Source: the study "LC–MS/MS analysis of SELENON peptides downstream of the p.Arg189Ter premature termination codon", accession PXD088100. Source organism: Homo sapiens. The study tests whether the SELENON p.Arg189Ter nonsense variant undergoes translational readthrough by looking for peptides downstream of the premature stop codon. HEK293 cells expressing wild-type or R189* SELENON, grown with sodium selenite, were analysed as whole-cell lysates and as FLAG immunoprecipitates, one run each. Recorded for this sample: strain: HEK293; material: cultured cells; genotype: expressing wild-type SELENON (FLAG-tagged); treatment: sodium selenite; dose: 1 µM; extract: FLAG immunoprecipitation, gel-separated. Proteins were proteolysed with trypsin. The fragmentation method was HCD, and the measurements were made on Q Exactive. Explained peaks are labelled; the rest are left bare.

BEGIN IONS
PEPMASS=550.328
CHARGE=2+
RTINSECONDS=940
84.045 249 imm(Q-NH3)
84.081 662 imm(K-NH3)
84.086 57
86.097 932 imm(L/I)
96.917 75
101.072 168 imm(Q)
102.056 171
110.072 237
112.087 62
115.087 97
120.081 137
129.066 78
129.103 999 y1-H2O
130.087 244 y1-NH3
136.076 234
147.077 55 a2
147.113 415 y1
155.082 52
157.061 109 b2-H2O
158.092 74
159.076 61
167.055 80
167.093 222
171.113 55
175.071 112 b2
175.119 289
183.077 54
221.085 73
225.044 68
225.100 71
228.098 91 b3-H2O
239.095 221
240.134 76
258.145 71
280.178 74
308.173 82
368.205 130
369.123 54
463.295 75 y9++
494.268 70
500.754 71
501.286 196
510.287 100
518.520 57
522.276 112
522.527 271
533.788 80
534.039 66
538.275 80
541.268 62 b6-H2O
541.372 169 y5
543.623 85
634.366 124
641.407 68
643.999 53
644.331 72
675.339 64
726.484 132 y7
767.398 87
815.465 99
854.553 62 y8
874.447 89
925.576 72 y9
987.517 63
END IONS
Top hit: SSAQGKPLALK (99%)
Modified residues: none
Formula: C48H86N14O15
Explained intensity: 49%
Backbone bonds with an ion: 5 of 10
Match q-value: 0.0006
Taxon: Homo sapiens
Order not shown by the fragments: G5-K6, P7-L10